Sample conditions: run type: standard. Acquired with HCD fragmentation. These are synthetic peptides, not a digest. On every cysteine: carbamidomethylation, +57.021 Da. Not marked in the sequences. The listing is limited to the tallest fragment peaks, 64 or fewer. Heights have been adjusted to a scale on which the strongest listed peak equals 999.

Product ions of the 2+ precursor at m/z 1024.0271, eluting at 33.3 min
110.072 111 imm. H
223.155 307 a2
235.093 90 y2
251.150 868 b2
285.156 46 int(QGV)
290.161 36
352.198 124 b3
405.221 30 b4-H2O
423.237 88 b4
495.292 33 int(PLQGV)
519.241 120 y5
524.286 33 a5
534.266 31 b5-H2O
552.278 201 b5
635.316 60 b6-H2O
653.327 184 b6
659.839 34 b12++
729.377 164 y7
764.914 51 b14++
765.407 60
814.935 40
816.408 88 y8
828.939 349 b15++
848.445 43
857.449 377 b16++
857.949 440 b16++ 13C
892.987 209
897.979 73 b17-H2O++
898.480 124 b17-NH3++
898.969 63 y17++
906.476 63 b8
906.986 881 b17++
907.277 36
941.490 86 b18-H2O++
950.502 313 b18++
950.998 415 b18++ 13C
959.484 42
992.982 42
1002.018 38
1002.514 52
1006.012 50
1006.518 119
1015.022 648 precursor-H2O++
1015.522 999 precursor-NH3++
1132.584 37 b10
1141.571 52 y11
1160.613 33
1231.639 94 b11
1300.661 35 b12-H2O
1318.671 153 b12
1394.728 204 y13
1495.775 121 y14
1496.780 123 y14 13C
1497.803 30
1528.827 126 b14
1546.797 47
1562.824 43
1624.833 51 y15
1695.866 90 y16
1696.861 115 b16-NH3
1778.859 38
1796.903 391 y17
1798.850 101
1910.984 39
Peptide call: HLTAETPRPEVSPLQGVSE
Confidence in the match: secure
Mass error: +0.7 ppm; Intensity explained: 89%; Backbone bonds with an ion: 14 of 18; Neutral mass: 2046.040 Da; Stretches of unproven order: H1-L2, P7-R8, P9-E10, P13-L14